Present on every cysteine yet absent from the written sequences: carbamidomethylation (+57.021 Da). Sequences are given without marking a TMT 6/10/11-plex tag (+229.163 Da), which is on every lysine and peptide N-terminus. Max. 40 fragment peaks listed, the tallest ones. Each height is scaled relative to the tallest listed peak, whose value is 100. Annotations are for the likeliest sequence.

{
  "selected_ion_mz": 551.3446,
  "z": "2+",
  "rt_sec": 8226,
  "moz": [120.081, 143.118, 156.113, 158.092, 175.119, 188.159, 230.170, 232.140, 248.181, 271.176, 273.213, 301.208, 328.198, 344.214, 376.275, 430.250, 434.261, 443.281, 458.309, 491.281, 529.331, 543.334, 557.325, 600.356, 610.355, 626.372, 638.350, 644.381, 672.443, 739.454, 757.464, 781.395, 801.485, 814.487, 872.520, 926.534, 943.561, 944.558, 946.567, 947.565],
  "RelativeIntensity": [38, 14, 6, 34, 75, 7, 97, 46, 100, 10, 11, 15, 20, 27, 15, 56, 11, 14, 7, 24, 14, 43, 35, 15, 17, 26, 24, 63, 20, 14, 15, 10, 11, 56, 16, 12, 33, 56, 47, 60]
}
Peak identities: [(230.170, "tag ion"), (175.119, "y1"), (644.381, "b4"), (430.250, "b2"), (814.487, "b6"), (543.334, "b3"), (158.092, "y1-NH3"), (626.372, "b4-H2O"), (672.443, "y6"), (328.198, "y3-NH3"), (757.464, "b5"), (301.208, "b1"), (739.454, "b5-H2O"), (273.213, "a1"), (801.485, "y7"), (271.176, "y2-NH3"), (458.309, "y4")]
Plausible peptides:
1. AELTLGLR (very strong)
PTMs: only the fixed ones; Theoretical neutral mass: 1100.6756 Da; Error: -0.9 ppm; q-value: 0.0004; Species: Homo sapiens; Order taken from the database: none

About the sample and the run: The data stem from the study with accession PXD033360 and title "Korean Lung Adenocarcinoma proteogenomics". Sample source (organism): Homo sapiens. Cleavage enzyme: trypsin. Fragmentation was carried out by HCD, with Q Exactive as the instrument.